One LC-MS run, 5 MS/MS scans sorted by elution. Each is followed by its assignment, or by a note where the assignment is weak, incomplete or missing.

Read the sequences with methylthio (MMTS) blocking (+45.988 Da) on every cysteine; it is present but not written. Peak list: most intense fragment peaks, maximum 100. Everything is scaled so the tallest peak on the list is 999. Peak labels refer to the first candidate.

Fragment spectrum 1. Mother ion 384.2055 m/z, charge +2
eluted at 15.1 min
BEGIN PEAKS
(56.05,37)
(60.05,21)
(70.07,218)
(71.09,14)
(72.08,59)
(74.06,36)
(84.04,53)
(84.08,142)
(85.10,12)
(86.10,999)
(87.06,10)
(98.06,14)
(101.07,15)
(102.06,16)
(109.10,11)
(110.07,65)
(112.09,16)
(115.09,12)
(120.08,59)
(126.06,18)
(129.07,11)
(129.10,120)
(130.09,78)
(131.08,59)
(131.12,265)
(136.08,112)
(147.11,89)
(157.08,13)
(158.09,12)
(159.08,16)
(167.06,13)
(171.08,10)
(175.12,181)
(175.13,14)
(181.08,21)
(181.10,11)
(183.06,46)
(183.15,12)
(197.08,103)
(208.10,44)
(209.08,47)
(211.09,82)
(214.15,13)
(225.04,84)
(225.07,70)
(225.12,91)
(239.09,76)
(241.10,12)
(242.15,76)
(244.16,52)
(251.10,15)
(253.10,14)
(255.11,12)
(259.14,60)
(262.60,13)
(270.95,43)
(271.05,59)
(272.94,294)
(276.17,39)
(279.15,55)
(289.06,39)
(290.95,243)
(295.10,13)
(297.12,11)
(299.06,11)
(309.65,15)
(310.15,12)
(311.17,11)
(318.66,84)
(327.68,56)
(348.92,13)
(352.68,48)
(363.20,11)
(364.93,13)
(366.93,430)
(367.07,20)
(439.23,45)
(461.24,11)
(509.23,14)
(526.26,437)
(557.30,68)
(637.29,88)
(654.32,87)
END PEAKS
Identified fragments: {"175.12": "y1 +R", "276.17": "y2 +T", "363.20": "y3 +S", "159.08": "b2 +TG", "158.09": "y1-NH3", "259.14": "y2-NH3", "74.06": "a1", "131.08": "a2", "60.05": "immonium S", "72.08": "immonium V", "112.09": "immonium R-NH3", "120.08": "immonium F"}
Leading candidate: TGVFSTR (30%)

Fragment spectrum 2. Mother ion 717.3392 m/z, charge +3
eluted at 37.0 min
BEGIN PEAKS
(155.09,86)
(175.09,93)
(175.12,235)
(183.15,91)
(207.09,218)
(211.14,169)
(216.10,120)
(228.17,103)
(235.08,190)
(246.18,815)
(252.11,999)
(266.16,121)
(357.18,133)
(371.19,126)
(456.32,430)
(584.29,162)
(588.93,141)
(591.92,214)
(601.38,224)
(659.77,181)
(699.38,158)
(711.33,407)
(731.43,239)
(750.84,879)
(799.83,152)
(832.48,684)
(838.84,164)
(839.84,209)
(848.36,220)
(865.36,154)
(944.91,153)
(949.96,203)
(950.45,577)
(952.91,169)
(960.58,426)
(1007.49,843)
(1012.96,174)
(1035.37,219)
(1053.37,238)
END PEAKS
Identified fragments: {"246.18": "y2 +VK", "456.32": "y4 +PI", "731.43": "y7 +STS", "832.48": "y8 +T", "960.58": "y9 +K", "949.96": "y17^2+", "252.11": "b2 +HN", "1053.37": "b9", "659.77": "b11^2+ +HK", "952.91": "b17^2+", "228.17": "y2-H2O", "235.08": "b2-NH3", "1035.37": "b9-H2O", "838.84": "b15-H2O^2+", "711.33": "precursor-H2O^3+", "183.15": "internal-PI-CO", "211.14": "internal-PI", "266.16": "internal-HK"}
Leading candidate: HNSYTCEATHKTSTSPIVK (90%)

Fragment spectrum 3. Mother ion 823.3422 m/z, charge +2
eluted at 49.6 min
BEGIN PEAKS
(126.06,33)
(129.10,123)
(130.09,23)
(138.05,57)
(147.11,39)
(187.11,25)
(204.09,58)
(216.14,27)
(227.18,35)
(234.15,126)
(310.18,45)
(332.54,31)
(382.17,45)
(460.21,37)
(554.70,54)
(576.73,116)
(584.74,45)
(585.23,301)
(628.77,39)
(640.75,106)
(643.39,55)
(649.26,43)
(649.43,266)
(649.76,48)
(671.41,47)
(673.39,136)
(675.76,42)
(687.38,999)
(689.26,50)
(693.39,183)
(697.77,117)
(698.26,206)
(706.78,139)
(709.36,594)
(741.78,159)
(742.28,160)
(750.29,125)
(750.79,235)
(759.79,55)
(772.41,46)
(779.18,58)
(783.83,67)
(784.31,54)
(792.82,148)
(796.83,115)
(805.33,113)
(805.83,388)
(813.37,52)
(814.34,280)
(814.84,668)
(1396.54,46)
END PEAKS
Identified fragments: none made
Leading candidate: no peptide assigned

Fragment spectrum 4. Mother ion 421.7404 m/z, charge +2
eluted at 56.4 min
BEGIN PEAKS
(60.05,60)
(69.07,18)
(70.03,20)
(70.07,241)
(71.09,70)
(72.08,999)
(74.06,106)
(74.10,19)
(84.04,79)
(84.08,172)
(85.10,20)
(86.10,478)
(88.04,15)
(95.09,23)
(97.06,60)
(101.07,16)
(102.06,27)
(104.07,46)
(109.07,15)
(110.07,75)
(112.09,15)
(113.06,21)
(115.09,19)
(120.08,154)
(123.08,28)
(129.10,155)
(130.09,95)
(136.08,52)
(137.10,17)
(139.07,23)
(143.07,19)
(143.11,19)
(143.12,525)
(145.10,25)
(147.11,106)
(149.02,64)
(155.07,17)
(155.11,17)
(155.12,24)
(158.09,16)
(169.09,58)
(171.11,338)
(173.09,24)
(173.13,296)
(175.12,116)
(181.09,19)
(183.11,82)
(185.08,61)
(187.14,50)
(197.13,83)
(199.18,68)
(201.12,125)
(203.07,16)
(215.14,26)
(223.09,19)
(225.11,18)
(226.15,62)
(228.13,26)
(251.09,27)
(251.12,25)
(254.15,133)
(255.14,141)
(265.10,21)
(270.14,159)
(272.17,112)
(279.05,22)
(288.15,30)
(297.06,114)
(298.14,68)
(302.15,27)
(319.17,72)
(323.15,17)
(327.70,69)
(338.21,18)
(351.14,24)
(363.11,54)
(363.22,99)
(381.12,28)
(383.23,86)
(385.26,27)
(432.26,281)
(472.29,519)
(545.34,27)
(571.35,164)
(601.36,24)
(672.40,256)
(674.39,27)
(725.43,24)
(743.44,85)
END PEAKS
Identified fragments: {"175.12": "y1 +R", "272.17": "y2 +P", "472.29": "y4 +LS", "743.44": "y7 +LGT", "270.14": "b3 +(ac)-GLG", "158.09": "y1-NH3", "255.14": "y2-NH3", "228.13": "y4-NH3^2+", "725.43": "y7-H2O", "363.22": "y7-H2O^2+", "60.05": "immonium S", "70.07": "immonium P", "74.06": "immonium T", "86.10": "immonium L/I", "112.09": "immonium R-NH3"}
Leading candidate: (ac)-GLGTLSPR (85%) or EQLSIPR (10%)
The evidence is split between these peptides.

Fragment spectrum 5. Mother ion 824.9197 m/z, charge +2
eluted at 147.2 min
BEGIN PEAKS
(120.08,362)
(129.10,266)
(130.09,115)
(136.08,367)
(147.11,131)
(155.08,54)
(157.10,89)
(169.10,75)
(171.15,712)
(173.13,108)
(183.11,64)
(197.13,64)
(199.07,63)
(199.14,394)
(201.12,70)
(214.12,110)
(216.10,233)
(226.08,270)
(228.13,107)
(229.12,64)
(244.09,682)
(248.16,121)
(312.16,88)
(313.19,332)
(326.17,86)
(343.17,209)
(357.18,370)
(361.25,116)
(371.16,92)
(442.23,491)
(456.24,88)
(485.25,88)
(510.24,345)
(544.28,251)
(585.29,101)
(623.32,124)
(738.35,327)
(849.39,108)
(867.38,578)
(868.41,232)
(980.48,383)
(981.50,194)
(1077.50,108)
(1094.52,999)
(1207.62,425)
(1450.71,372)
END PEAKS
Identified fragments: {"147.11": "y1 +K", "248.16": "y2 +T", "361.25": "y3 +L", "510.24": "y4 +C", "623.32": "y5 +L", "738.35": "y6 +D", "980.48": "y8 +IE", "1094.52": "y9 +N", "199.14": "b2 +VV", "313.19": "b3 +N", "442.23": "b4 +E", "129.10": "y1-H2O", "130.09": "y1-NH3", "1077.50": "y9-NH3", "171.15": "a2", "201.12": "internal-DL-CO", "214.12": "internal-VN", "216.10": "internal-NE-CO", "226.08": "internal-NE-H2O", "228.13": "internal-IN", "229.12": "internal-DL", "244.09": "internal-NE", "357.18": "internal-NEI"}
Leading candidate: VVNEINIEDLCLTK (99%)

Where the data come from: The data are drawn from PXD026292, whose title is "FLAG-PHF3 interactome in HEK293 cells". The sample was obtained from Homo sapiens. The study identifies PHF3 as a reader of the phosphorylated RNA polymerase II C-terminal domain and a regulator of transcription and mRNA stability. This dataset maps the PHF3 interactome: FLAG-tagged PHF3 was transiently expressed in HEK293T cells and immunoprecipitated with anti-FLAG beads, with empty-vector immunoprecipitations as controls, across several independent experiments. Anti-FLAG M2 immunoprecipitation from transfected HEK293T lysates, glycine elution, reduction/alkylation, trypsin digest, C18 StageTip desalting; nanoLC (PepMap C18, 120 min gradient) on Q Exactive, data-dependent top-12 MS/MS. Enzyme used for proteolysis: trypsin. Acquired on Q Exactive with HCD.